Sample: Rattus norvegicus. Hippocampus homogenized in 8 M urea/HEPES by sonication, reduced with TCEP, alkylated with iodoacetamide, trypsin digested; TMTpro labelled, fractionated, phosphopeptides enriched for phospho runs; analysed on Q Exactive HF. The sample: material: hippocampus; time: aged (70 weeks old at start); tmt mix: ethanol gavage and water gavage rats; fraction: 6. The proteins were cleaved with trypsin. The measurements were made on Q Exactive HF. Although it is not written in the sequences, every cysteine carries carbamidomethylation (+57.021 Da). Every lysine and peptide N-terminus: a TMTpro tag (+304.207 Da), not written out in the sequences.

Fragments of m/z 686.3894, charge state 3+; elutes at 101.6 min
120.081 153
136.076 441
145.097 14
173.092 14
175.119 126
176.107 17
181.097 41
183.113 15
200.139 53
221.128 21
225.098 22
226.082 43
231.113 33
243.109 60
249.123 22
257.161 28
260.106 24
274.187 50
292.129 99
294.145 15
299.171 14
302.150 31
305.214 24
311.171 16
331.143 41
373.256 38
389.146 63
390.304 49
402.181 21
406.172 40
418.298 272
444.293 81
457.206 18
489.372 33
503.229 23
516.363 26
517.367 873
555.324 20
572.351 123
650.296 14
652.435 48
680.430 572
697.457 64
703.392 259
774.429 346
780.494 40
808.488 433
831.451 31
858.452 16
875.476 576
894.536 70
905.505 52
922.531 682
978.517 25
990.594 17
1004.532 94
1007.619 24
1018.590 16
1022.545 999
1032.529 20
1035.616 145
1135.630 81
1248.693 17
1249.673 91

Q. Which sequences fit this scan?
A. {"LVYQNIFTAMQAVVR": "99%"}

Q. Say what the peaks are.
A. 175.119 (y1), 274.187 (y2), 373.256 (y3), 444.293 (y4), 572.351 (y5), 703.392 (y6), 774.429 (y7), 875.476 (y8), 1022.545 (y9), 1135.630 (y10), 1249.673 (y11), 418.298 (b1), 517.367 (b2), 680.430 (b3), 808.488 (b4), 922.531 (b5), 1035.616 (b6), 257.161 (y2-NH3), 555.324 (y5-NH3), 858.452 (y8-NH3), 1004.532 (y9-H2O), 905.505 (b5-NH3), 1018.590 (b6-NH3), 390.304 (a1), 489.372 (a2), 652.435 (a3), 780.494 (a4), 894.536 (a5), 1007.619 (a6), 145.097 (internal-TA-CO), 173.092 (internal-TA), 221.128 (internal-FT-CO), 231.113 (internal-FT-H2O), 243.109 (internal-QN), 249.123 (internal-FT), 260.106 (internal-MQ), 292.129 (internal-YQ), 299.171 (internal-QAV), 331.143 (internal-AMQ), 402.181 (internal-AMQA), 406.172 (internal-YQN), 120.081 (F immonium), 136.076 (Y immonium), 305.214 (tag ion)

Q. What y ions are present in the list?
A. y1, y2, y3, y4, y5, y6, y7, y8, y9, y10 and y11.

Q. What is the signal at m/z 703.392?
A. Ion y6 is the peak at m/z 703.392: the last 6 residues (MQAVVR), charge 1+.

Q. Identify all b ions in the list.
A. b1, b2, b3, b4, b5 and b6.

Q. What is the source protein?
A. Guanine nucleotide-binding protein subunit alpha-11 (Gna11, Q9JID2), residues 78 to 92.